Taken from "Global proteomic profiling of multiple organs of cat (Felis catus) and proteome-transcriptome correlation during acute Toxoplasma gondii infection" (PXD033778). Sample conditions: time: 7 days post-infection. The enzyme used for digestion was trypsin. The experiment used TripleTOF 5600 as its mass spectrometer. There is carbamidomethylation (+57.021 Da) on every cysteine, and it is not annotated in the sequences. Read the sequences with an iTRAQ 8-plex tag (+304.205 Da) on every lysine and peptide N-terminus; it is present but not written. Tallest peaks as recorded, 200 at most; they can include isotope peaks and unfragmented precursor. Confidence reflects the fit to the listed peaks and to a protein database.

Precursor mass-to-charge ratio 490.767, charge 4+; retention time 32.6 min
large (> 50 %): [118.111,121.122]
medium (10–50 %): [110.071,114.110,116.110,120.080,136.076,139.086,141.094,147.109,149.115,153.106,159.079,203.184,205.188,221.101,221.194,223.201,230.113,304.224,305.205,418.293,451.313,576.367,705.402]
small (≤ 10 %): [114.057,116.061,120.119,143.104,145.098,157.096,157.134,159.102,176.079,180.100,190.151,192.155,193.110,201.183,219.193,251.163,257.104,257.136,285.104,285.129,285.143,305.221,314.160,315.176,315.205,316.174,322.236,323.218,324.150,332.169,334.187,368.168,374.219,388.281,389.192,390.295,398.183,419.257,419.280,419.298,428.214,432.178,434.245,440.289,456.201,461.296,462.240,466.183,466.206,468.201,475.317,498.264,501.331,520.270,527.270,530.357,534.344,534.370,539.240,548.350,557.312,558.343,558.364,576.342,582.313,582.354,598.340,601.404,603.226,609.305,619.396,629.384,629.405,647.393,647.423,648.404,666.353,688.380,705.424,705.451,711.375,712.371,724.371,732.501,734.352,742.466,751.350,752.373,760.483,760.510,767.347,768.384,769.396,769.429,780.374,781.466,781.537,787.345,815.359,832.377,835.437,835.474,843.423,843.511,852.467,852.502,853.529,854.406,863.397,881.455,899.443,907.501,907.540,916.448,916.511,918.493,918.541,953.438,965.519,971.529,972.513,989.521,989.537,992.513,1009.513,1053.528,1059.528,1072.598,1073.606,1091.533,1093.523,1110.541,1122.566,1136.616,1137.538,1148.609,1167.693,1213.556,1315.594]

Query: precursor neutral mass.
Neutral mass: 1959.039 Da; formula: (m/z − 1.00728) × 4.

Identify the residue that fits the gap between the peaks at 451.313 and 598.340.
Between the peaks lies a gap of 147.027, matching methionine (M) with oxidation, for which the residue mass is 147.035.

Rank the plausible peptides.
* LTGAIM[Oxidation]HFGNM[Oxidation]K, probability 0.99

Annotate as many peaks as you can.
* 110.071 = Imm-H
* 114.110 = reporter ion
* 116.110 = reporter ion
* 118.111 = reporter ion
* 120.119 = reporter ion
* 121.122 = reporter ion
* 230.113 = TGA internal
* 390.295 = a1
* 398.183 = IM[Oxidation]H internal
* 418.293 = b1
* 419.298 = b1 iso1
* 451.313 = y1
* 462.240 = y9+++
* 501.331 = b2-H2O
* 527.270 = y6++
* 558.343 = b3-H2O
* 576.367 = b3
* 598.340 = y2
* 629.384 = b4-H2O
* 647.393 = b4
* 742.466 = b5-H2O
* 752.373 = y4-NH3
* 760.483 = b5
* 769.429 = y4
* 899.443 = y5-NH3
* 907.540 = b6
* 989.537 = y6-CH4SO
* 1053.528 = y6

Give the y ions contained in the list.
y1, y2, y4, y6 and y9.

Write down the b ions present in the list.
b1, b3, b4, b5 and b6.

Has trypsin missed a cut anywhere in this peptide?
No.

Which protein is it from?
Myosin-7 (MYH7, A0ABI7YM36), residues 352 to 363 (shared; other genes: 1).